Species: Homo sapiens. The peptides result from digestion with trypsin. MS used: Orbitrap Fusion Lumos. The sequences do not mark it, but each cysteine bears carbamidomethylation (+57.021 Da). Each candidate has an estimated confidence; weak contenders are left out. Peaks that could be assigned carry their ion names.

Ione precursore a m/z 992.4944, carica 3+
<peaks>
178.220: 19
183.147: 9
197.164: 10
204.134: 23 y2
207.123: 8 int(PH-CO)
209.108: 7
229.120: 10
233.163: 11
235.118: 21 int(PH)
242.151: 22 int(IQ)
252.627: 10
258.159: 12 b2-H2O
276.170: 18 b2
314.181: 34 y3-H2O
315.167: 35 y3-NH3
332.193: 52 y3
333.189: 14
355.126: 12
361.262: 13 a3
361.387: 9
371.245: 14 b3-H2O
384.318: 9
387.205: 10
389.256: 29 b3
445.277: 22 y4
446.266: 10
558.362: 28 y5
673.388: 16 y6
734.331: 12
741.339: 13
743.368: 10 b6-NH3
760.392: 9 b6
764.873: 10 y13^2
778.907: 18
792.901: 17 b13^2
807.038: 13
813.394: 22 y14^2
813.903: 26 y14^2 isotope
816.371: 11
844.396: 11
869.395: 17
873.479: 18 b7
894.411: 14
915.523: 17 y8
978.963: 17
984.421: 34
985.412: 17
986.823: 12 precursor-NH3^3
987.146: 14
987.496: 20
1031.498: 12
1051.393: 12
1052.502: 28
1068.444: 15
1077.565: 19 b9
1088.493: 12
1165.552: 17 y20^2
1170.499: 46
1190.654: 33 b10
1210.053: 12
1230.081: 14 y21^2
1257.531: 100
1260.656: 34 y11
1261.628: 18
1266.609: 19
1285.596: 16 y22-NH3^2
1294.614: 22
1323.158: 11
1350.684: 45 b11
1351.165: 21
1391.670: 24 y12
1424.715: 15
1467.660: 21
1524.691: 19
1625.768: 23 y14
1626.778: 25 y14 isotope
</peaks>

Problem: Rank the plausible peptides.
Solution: KFIQENIFGICPHMTEDNKDLIQGK
P(correct): 99%